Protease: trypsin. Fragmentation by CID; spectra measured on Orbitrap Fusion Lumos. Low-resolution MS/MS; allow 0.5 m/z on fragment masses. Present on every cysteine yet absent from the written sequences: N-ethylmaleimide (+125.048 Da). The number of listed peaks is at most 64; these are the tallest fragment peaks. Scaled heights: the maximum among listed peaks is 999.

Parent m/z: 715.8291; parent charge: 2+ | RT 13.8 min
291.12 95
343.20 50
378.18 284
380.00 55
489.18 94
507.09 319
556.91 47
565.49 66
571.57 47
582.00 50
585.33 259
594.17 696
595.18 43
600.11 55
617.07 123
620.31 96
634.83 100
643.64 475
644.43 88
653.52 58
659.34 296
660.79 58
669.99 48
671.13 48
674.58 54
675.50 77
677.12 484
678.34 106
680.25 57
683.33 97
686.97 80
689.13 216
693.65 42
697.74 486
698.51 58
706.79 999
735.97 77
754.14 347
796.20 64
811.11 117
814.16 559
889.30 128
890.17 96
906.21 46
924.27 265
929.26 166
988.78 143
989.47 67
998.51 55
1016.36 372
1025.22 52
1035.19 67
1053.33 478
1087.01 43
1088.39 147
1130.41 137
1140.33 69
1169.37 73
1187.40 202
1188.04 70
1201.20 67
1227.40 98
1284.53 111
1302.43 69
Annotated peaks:
  291.12 y3 +SGK
  378.18 y4 +S
  507.09 y5 +E
  620.31 y6 +L
  677.12 y7 +G
  814.16 y8 +H
  929.26 y9 +D
  1016.36 y10 +S
  1130.41 y11 +N
  1187.40 y12 +G
  594.17 y12^2+
  643.64 y13^2+ +V
  617.07 b7
  754.14 b8 +H
  811.11 b9 +G
  924.27 b10 +L
  1053.33 b11 +E
  1140.33 b12 +S
  1227.40 b13 +S
  1284.53 b14 +G
  489.18 y5-H2O
  796.20 y8-H2O
  1169.37 y12-H2O
  585.33 y12-H2O^2+
  634.83 y13-H2O^2+
  600.11 b7-NH3
  906.21 b10-H2O
  706.79 p-H2O^2+
Sequence: GSVGNSDHGLESSGK (confidence 99%)
Elemental formula: C56H91N19O25
Cleavages seen: 13 of 14
Measured neutral mass: 1429.644 Da
Order taken from the database: G1-S2